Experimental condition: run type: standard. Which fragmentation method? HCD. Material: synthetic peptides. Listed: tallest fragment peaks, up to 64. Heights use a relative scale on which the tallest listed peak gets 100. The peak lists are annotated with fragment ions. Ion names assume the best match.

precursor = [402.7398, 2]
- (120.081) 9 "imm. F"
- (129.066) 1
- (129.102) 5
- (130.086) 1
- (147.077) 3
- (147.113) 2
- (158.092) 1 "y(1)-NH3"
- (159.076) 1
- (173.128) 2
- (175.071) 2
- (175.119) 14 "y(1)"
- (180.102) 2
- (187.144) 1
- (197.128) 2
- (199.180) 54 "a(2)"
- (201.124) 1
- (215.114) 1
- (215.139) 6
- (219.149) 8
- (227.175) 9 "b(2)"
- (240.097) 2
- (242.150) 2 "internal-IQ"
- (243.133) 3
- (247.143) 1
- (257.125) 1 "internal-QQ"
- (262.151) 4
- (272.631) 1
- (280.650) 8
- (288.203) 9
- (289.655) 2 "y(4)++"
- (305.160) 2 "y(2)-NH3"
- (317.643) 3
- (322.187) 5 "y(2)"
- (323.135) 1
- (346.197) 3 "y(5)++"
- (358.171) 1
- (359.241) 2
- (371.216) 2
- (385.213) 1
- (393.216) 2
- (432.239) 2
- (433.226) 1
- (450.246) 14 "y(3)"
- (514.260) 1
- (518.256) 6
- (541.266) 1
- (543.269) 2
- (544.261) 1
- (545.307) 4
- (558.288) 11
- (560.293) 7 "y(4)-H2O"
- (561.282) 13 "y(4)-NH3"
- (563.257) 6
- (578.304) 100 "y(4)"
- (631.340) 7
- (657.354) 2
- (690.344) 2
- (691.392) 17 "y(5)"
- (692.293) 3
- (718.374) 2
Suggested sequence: LIQQFR - 0.99
Modified residues: none; Formula: C37H61N11O9; Mass error: -0.4 ppm; Explained intensity: 65%; Cleavages seen: 5 of 5; Measured neutral mass: 803.465 Da; Order taken from the database: none